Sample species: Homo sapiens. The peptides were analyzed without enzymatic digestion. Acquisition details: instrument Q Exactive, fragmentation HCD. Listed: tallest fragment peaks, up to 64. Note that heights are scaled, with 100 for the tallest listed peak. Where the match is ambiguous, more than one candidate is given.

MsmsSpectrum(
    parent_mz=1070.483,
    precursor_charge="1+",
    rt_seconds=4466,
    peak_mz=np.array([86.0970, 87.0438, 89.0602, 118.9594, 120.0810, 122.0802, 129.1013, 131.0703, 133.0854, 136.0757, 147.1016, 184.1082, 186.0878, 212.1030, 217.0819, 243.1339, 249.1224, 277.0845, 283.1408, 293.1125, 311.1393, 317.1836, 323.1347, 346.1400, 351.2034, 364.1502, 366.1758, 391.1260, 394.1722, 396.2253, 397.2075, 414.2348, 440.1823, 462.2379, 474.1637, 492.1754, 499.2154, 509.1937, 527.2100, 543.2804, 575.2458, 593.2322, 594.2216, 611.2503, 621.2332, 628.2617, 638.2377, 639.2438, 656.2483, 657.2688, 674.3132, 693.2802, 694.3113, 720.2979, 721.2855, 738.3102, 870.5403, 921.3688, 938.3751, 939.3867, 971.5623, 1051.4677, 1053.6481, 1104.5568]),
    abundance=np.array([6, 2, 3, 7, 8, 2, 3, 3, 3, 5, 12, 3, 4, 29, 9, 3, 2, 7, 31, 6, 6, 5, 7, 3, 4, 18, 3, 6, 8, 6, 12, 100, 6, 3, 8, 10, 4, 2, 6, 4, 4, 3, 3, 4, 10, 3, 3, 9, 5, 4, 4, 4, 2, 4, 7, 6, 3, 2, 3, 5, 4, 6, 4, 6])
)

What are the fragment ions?
y4-18 at 414.2348, b4 at 492.1754, b5-18 at 621.2332, b5 at 639.2438, imm F at 120.0810, b4-18 at 474.1637, b6-17 at 721.2855, b2 at 277.0845, b6 at 738.3102, imm L/I at 86.0970, b3 at 391.1260, b8 at 939.3867, a5 at 611.2503, b5-64 at 575.2458, b6-18 at 720.2979, b6-64 at 674.3132, b8-18 at 921.3688

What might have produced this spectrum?
- M[+15.9949]ENTFVNSL [0.99]